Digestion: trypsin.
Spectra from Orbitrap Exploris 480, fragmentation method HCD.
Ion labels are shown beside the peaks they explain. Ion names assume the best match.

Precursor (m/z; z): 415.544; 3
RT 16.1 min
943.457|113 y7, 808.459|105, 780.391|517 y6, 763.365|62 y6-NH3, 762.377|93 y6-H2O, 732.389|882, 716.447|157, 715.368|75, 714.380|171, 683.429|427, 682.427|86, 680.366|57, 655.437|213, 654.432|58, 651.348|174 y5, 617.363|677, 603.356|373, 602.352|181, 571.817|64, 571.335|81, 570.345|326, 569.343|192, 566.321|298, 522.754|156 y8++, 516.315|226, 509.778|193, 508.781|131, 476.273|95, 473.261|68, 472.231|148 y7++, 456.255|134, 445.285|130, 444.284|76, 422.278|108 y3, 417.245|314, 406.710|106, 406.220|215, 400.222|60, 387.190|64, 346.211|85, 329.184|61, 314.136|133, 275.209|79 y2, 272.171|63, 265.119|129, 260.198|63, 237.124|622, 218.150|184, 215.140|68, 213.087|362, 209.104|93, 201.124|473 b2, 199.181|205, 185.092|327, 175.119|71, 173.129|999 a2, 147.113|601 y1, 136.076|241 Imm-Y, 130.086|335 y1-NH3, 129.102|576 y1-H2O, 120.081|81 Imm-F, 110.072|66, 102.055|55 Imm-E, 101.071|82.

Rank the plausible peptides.
SLTYENDFKK (very strong)

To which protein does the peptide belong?
Probable tRNA pseudouridine synthase D 1 (truD1, Q6M1A3, Methanococcus maripaludis), residues 219 to 228.

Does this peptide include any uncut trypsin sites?
1, on the C-terminal side of K9.

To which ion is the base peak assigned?
That peak, m/z 173.129, is a2: the first 2 residues (SL), charge 1+, minus CO.

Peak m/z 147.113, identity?
At m/z 147.113 the ion is y1, which denotes the last residue (K), charge 1+.